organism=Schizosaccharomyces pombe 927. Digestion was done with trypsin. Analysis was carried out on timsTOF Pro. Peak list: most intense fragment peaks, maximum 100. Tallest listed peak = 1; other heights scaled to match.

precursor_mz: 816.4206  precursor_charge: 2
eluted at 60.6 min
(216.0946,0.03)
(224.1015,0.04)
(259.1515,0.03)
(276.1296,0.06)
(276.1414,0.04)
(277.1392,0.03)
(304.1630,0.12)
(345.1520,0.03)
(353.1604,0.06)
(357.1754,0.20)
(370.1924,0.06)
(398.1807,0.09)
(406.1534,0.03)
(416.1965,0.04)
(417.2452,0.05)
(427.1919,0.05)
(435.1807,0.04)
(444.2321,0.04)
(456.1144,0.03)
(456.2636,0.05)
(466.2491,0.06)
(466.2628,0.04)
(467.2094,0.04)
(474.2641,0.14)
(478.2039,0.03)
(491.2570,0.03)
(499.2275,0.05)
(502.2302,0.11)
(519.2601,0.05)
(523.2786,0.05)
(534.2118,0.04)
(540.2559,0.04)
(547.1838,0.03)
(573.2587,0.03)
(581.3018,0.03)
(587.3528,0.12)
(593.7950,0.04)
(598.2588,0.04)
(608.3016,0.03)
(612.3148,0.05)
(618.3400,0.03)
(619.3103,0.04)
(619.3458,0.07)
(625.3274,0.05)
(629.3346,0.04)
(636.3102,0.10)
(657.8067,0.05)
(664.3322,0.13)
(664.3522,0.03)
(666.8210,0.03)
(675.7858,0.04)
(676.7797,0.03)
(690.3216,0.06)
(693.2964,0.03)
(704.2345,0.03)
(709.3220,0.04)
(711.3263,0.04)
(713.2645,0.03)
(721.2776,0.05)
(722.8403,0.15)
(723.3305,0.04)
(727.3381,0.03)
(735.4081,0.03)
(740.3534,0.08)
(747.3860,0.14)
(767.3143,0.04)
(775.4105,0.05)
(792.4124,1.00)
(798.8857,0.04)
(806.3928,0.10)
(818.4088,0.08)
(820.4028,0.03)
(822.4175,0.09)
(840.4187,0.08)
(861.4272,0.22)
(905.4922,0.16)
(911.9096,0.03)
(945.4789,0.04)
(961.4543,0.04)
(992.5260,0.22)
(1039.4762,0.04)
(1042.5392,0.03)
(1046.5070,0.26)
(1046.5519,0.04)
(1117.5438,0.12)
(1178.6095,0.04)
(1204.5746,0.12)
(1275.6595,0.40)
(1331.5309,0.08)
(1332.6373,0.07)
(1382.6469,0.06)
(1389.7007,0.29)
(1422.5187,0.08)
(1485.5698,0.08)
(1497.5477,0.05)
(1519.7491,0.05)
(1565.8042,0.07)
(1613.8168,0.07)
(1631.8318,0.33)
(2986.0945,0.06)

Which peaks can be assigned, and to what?
466.25 -> y_4+ | 523.28 -> y_5+ | 792.41 -> y_8+ | 905.49 -> y_9+ | 992.53 -> y_10+ | 1178.61 -> y_11+ | 1275.66 -> y_12+ | 1389.70 -> y_13+ | 357.18 -> b_3+ | 727.34 -> b_6+ | 840.42 -> b_7+ | 581.30 -> y_11-NH3++ | 629.33 -> y_12-H2O++ | 709.32 -> b_6-H2O+ | 822.42 -> b_7-H2O+ | 1631.83 -> p+ | 398.18 -> int(NPW)

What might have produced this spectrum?
IENPWSIPATGPHGR
Posterior probability: 99%
Could also be: none found

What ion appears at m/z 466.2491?
It is y_4+ at m/z 466.2491: the last 4 residues (PHGR), charge 1+.